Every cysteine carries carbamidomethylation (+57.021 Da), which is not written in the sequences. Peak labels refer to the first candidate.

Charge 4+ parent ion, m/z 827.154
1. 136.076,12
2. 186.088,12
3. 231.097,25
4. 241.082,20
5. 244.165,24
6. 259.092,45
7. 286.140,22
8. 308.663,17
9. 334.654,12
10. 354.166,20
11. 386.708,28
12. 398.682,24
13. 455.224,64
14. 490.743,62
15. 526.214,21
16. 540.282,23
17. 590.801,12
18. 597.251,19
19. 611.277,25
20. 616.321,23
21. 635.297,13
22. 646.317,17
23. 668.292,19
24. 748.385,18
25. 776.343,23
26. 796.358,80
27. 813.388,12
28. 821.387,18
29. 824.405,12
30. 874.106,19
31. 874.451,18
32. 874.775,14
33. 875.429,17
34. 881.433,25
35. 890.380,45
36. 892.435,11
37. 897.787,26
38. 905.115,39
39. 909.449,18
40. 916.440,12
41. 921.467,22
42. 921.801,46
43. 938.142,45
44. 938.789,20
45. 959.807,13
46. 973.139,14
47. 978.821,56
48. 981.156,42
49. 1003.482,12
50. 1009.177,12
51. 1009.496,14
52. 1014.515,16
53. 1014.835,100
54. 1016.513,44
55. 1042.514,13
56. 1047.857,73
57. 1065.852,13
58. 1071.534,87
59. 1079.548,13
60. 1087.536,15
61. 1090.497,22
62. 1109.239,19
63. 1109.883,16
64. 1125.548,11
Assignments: y2 +PK at 244.165, y7 at 776.343, y8 +N at 890.380, y9 +L at 1003.482, y10 +S at 1090.497, y24 3+ at 874.106, y25 3+ +A at 897.787, y26 3+ +A at 921.467, y27 3+ +D at 959.807, y28 3+ +G at 978.821, y29 3+ +L at 1016.513, b2 +EE at 259.092, b2-H2O at 241.082, b3-H2O at 354.166, b5-H2O at 526.214, b6-H2O at 597.251, b7-H2O at 668.292, a2 at 231.097, internal LGD at 286.140, y26 3+ iso1 at 921.801
Suggested sequence: EELGDAAAIMRITADMKNATLSLNSNDSEPK [fairly high, 90%]
Calculated mass: 3304.5915 Da
Cleavages seen: 11 of 30
Protein match: Advillin (AVIL, O75366)
Location: 727-757
Species: Homo sapiens
Observed mass: 3304.587 Da
Stretches of unproven order: A8-L21, S25-E29, P30-K31

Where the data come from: Organism(s): Homo sapiens. The peptides result from digestion with trypsin. Fragmentation mode: HCD.